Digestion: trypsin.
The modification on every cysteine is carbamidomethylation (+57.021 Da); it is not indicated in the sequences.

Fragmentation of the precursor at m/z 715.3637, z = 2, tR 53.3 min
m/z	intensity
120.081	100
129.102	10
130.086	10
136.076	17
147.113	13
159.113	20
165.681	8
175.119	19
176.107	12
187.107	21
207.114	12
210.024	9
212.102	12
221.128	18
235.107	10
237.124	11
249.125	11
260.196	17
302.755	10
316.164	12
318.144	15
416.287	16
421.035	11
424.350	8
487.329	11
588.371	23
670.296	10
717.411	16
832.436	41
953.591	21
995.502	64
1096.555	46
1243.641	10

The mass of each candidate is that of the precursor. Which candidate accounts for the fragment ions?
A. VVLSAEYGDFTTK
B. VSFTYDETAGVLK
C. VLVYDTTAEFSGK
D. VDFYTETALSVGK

B

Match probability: 99%
Ion assignments:
147.113  y1
260.196  y2
416.287  y4
487.329  y5
588.371  y6
717.411  y7
832.436  y8
995.502  y9
1096.555  y10
1243.641  y11
187.107  b2
129.102  y1-H2O
130.086  y1-NH3
316.164  b3-H2O
159.113  a2
207.114  int. SF-CO
221.128  int. FT-CO
235.107  int. SF
249.125  int. FT
120.081  F immonium
136.076  Y immonium